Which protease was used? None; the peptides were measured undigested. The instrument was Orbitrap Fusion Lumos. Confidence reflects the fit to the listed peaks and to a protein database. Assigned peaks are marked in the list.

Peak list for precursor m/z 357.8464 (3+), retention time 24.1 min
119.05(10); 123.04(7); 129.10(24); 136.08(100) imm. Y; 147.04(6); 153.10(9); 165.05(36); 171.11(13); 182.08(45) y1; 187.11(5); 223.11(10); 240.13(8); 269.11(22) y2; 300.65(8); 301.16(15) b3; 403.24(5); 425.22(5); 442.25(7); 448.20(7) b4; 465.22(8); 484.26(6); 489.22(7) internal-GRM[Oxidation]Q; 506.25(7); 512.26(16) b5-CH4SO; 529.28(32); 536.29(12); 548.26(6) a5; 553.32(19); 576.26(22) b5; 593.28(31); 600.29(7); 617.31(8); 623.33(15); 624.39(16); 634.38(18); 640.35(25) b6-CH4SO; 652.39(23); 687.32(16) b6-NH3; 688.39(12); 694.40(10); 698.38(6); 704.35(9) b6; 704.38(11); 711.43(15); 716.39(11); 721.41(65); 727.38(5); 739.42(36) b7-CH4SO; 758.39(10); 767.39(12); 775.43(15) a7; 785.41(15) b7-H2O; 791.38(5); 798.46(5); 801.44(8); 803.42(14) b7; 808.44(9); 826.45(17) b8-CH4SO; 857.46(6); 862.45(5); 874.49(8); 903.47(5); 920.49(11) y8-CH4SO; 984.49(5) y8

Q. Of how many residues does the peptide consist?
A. It contains 9 residues.

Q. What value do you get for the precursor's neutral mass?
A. 1070.517 Da; that is (m/z − 1.00728) times 3.

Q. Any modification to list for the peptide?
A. Yep: oxidation on M4.

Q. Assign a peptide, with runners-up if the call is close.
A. SGRM[Oxidation]QKVSY
Posterior probability: 99%
Close rivals: none close

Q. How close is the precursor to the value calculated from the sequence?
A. The deviation from the calculated m/z of 357.8466 is -0.5 ppm.

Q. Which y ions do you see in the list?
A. y1, y2 and y8.